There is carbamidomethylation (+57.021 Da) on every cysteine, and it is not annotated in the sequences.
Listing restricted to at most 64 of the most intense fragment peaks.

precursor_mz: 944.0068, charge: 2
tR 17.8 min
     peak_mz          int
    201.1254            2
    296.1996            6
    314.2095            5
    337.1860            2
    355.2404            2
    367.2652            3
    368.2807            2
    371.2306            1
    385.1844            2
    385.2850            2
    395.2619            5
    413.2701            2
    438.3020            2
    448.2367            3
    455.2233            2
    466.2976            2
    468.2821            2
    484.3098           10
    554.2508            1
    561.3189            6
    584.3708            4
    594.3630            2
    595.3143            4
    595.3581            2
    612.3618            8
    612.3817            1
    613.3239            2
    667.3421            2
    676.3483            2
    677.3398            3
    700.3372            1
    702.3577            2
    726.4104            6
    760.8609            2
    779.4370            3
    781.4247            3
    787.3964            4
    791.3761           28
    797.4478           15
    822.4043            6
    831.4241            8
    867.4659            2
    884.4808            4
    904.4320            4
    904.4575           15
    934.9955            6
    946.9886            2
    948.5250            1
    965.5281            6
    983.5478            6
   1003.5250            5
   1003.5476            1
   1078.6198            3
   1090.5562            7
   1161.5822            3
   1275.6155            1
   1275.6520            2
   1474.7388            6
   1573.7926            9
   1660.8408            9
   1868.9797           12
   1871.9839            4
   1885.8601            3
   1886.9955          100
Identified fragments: 448.24 is y4 | 561.32 is y5 | 676.35 is y6 | 791.38 is y7 | 904.46 is y8 | 1003.53 is y9 | 1090.56 is y10 | 1161.58 is y11 | 1275.65 is y12 | 702.36 is y13 2+ | 1474.74 is y14 | 1573.79 is y15 | 787.40 is y15 2+ | 1660.84 is y16 | 314.21 is b3 | 413.27 is b4 | 484.31 is b5 | 612.36 is b6 | 726.41 is b7 | 797.45 is b8 | 884.48 is b9 | 983.55 is b10 | 201.13 is y2-NH3 | 822.40 is y16-NH3 2+ | 296.20 is b3-H2O | 395.26 is b4-H2O | 466.30 is b5-H2O | 594.36 is b6-H2O | 779.44 is b8-H2O | 867.47 is b9-NH3 | 965.53 is b10-H2O | 1078.62 is b11-H2O | 584.37 is a6 | 935.00 is p-H2O 2+ | 1887.00 is p
Likeliest peptide: LISVAQNASVIN(+0.98)DLETAK (98%)
Modified residues: deamidation on N12; Elemental formula: C81H139N21O30; Error: -0.3 ppm; Bond coverage: 13 of 17; Protein: Probable transcriptional regulatory protein Amuc_0709 (Amuc_0709, B2UQ11); Precursor neutral mass: 1885.999 Da

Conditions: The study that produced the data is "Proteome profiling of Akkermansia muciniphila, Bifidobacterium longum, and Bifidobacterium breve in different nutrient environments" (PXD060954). Sample from Akkermansia muciniphila ATCC BAA-835. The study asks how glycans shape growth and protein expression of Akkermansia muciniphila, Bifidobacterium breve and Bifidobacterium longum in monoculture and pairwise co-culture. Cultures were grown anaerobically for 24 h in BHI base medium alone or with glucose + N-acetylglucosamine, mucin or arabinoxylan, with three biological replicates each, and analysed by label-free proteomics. Experimental condition: strain: ATCC BAA-835; treatment: monoculture; medium: BHI base medium; material: cell pellet; time: 24 h. Protein cleavage by trypsin. Run on timsTOF Pro.